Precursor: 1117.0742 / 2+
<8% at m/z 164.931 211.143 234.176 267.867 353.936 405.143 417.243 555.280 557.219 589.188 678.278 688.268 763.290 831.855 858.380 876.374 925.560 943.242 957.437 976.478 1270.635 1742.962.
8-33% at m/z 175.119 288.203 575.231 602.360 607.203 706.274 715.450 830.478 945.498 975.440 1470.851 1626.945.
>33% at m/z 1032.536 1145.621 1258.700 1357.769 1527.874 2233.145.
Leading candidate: MGDTSDVGLVLLSDDIGKEIR
How sure: 99%
Mods: none | Monoisotopic mass: 2232.1308 Da | Precursor mass error: +1.4 ppm | Intensity explained: 94% | Bond coverage: 15 of 20 | Source protein: Archaeal A1A0-type ATP synthase, subunit F (atpF, A0A060HNI0) | Location: 38-58 | Organism: Nitrososphaera viennensis | Neutral mass: 2232.134 Da
Marked peaks: 175.119 [y1], 288.203 [y2], 405.143 [b4], 417.243 [y3], 589.188 [b6-18], 602.360 [y5], 607.203 [b6], 678.278 [a7], 688.268 [b7-18], 706.274 [b7], 715.450 [y6], 763.290 [b8], 830.478 [y7], 858.380 [b9-18], 876.374 [b9], 945.498 [y8], 957.437 [b10-18], 975.440 [b10], 1032.536 [y9], 1145.621 [y10], 1258.700 [y11], 1270.635 [b13-18], 1357.769 [y12], 1470.851 [y13], 1527.874 [y14], 1626.945 [y15], 2233.145 [precursor]

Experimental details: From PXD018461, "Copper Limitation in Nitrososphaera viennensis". In terms of species, the sample is from Nitrososphaera viennensis EN76. Conditions of this sample: strain: EN76; material: cells; treatment: copper limitation (TETA chelator); time: 13 days; extract: TRIzol protein extract. The peptides result from digestion with trypsin. Spectrometer: Q Exactive Plus. Processing: isotope clusters collapsed and converted to charge 1; other peaks left as measured.